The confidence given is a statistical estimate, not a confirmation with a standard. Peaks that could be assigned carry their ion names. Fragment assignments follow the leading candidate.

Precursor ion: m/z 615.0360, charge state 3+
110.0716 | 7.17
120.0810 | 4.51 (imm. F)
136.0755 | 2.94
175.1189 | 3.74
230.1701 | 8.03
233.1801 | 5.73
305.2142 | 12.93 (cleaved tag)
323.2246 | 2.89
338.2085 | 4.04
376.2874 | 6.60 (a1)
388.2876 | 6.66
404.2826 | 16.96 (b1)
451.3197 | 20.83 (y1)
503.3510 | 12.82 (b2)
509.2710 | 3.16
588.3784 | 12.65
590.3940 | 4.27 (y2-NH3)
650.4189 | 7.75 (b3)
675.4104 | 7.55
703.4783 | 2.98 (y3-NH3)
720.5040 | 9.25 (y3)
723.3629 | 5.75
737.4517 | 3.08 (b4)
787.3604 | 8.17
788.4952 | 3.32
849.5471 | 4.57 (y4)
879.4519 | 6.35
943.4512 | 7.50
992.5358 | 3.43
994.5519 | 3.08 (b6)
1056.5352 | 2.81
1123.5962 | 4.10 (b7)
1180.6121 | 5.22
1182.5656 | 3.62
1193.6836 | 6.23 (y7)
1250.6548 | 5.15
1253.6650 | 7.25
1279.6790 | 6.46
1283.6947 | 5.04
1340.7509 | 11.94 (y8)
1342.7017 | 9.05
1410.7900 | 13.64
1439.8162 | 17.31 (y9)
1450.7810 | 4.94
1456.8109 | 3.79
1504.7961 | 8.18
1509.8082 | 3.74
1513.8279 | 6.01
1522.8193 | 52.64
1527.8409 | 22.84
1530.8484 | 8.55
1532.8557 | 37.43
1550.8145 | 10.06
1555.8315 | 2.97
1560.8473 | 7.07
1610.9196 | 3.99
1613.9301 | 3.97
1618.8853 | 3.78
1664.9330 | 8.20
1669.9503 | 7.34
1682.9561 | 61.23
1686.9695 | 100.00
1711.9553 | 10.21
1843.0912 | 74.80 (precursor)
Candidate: [+304.2071]-VVFSQEELRK[+304.2071]
ID confidence: 99%
Modified residues: a TMTpro tag on the N-terminus and a TMTpro tag on K10
Formula: C71[13C]14H141N17[15N]4O23
Cleavages seen: 7 of 9
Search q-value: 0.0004
From protein: L-methionine (R)-S-oxide reductase (LOC103063984, A0A9F2R672)
Protein positions: 127-136
Stretches of unproven order: Q5-E6, L8-R9

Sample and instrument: organism=Python bivittatus. The study asks how post-prandial cardiac hypertrophy in Burmese pythons regresses during fasting after a meal. Python ventricular tissue from several feeding timepoints (2 pythons per timepoint, 2 preparations per ventricle) was profiled by TMT-based proteomics alongside transcriptomics, and FoxO1 function was tested in cultured cardiomyocytes treated with post-fed python plasma. Experimental condition: material: heart ventricle tissue; mixed: pooled feeding timepoints (TMT multiplex). Peptides were produced with trypsin as the protease. MS instrument: Q Exactive HF-X. Where isotope peaks gave a fragment's charge, it was converted to its singly charged m/z.